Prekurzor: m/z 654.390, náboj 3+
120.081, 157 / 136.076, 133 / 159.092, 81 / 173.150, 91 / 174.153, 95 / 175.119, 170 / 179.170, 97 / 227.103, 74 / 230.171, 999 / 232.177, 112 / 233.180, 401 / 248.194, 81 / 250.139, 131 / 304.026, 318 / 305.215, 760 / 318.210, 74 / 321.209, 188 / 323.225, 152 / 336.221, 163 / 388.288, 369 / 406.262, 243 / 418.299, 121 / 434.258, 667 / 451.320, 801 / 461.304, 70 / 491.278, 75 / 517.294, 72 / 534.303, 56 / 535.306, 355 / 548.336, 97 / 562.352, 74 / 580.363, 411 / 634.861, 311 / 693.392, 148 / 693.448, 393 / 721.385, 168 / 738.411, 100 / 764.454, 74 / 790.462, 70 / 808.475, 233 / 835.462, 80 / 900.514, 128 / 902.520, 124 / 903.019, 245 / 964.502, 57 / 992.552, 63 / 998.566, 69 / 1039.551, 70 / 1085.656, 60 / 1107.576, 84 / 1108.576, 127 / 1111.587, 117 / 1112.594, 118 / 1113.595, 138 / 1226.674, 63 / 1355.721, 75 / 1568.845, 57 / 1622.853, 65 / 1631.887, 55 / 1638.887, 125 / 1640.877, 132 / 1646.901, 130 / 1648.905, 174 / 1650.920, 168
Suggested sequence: (+304.21)-ETWK(+304.21)DIEK(+304.21) - 99%
Modified residues: a TMTpro tag on the N-terminus, a TMTpro tag on K4 and a TMTpro tag on K8; Elemental formula: C71[13C]21H148N14[15N]6O25; Explained intensity: 42%; Cleavages seen: 7 of 7; From protein: Thiol S-methyltransferase TMT1B (Tmt1b, Q562C4); Position in protein: 207-214; Organism: Rattus norvegicus; Observed mass: 1960.148 Da; Order taken from the database: none
Fragment assignments: 159.092 immonium W; 305.215 cleaved tag; 406.262 a1; 434.258 b1; 451.320 y1; 517.294 b2-18; 535.306 b2; 562.352 y2-18; 580.363 y2; 634.861 b5^2+; 693.392 a3; 693.448 y3; 721.385 b3; 764.454 y7^2+; 790.462 y4-18; 808.475 y4; 835.462 TWK(+304.21)D internal

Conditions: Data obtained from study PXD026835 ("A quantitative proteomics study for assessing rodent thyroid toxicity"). The sample was prepared from Rattus norvegicus. Experimental condition: strain: Wistar (RjHan:WI), male; material: liver; fraction: 1. The sample was digested using trypsin. Acquisition: HCD on Q Exactive HF.